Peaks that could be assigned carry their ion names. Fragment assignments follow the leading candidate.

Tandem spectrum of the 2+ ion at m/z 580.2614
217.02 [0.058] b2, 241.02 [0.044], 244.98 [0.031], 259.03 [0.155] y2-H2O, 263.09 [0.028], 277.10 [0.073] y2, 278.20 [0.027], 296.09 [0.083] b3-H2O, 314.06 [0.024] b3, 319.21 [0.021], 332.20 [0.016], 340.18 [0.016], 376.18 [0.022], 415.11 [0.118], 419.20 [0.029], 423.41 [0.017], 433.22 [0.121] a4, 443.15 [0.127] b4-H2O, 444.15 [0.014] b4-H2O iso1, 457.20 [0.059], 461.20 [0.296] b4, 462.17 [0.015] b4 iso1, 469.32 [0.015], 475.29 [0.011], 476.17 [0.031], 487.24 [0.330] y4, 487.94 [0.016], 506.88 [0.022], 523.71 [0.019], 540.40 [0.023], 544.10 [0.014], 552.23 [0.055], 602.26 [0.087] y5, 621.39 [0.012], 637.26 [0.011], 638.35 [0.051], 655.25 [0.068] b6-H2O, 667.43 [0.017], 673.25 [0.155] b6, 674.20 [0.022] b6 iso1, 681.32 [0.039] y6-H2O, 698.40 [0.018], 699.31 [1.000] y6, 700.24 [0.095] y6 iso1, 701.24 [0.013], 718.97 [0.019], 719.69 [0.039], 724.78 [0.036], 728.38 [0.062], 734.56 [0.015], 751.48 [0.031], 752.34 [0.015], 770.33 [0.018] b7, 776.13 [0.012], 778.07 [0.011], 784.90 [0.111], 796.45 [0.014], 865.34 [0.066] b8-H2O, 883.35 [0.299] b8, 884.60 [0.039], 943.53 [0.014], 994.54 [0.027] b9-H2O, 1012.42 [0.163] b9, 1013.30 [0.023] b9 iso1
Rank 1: ESPFPDPIEE (0.99)
Elemental formula: C52H74N10O20; Theoretical neutral mass: 1158.5081 Da; Matched intensity: 74%; Cleavages seen: 8 of 9; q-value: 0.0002; Protein: Pyruvate dehydrogenase E1 component subunit alpha, mitochondrial (pda1, Q10489); Taxon: Schizosaccharomyces pombe; Neutral mass: 1158.508 Da; Stretches of unproven order: E1-S2

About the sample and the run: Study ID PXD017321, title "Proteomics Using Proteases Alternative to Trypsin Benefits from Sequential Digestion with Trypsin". This one is from Schizosaccharomyces pombe OY26. Fragmentation was carried out by CID, with LTQ Orbitrap Elite as the instrument. MS2 resolution: low (0.5 m/z tolerance).